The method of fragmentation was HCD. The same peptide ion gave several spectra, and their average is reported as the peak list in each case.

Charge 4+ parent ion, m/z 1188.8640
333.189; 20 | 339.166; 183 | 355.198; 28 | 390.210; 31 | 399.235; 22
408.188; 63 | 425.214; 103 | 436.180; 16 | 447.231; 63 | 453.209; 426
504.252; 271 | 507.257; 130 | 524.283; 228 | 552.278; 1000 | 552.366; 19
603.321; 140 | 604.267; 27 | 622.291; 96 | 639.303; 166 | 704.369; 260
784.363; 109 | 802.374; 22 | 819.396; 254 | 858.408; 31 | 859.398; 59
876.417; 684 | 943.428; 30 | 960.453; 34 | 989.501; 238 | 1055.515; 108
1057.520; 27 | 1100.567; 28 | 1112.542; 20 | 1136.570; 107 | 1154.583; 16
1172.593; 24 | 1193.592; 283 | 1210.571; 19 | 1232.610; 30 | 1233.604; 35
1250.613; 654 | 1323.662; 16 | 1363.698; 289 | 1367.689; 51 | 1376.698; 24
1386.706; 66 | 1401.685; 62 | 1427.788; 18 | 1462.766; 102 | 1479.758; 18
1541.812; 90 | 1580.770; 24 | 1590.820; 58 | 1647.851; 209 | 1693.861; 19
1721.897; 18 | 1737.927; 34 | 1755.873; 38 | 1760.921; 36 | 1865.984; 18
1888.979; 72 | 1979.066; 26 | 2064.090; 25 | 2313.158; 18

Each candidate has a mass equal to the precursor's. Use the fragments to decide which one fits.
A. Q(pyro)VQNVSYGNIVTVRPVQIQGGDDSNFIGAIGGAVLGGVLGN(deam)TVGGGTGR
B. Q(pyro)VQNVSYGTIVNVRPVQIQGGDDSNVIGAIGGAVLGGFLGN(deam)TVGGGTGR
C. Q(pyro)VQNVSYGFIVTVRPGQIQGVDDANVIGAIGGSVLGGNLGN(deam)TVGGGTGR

Option: B; peptide: Q(pyro)VQNVSYGTIVNVRPVQIQGGDDSNVIGAIGGAVLGGFLGN(deam)TVGGGTGR. b and y ions that find a matching peak: 20 for A, 30 for B and 15 for C.

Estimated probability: 99%
Peak assignments: y3 333.19, y4 390.21, y5 447.23, y6 504.25, y7 603.32, y8 704.37, y9 819.40, y10 876.42, y11 989.50, y12 1136.57, y13 1193.59, y14 1250.61, y15 1363.70, y16 1462.77, y18 1590.82, y19 1647.85, y20 1760.92, y22 1888.98, y30++ 1323.66, b3 339.17, b4 453.21, b5 552.28, b6 639.30, b7 802.37, b8 859.40, b11 1172.59, b14 1541.81, b16 1737.93, b17 1865.98, b18 1979.07, y10-H2O 858.41, y14-H2O 1232.61, b4-NH3 436.18, b7-H2O 784.36, b10-H2O 1055.52, b11-H2O 1154.58, b13-H2O 1367.69, a4 425.21, a5 524.28, y14-H2O 13C 1233.60